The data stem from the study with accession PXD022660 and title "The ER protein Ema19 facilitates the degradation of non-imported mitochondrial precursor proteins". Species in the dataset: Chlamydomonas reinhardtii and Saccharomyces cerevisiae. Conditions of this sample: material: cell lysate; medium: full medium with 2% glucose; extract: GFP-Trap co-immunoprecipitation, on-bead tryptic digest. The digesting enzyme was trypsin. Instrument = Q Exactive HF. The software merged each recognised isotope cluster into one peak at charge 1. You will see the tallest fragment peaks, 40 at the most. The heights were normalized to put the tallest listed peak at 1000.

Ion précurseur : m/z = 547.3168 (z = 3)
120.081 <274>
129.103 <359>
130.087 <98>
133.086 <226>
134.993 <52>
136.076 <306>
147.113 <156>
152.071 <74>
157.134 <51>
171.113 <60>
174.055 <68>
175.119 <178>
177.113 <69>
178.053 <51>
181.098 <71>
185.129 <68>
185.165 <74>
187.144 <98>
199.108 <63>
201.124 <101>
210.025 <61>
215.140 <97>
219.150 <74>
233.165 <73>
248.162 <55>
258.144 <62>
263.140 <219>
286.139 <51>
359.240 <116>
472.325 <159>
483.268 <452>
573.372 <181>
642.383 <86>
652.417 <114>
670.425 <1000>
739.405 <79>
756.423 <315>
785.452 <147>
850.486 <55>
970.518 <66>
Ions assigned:
m/z 670.43: y6+
m/z 756.42: b7+
m/z 573.37: y5+
m/z 175.12: y1+
m/z 472.33: y4+
m/z 785.45: y7+
m/z 359.24: y3+
m/z 652.42: y6-H2O+
m/z 187.14: internal IT-CO
m/z 215.14: internal IT
m/z 642.38: b6+
m/z 739.41: b7-NH3+
m/z 181.10: internal PT-H2O
m/z 185.13: internal LA
m/z 970.52: b9+
m/z 199.11: internal PT
m/z 171.11: internal PT-CO
m/z 157.13: internal LA-CO
Top candidate: KITLADNVDPTIIAR
Confidence: almost certain, 99%
Formula: C72H126N20O23
Intensity explained: 49%
Bonds covered: 8 of 14
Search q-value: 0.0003
Protein: Mitochondrial inner membrane i-AAA protease supercomplex subunit YME1 (YME1, P32795)
Position in protein: 463-477
Observed mass: 1638.929 Da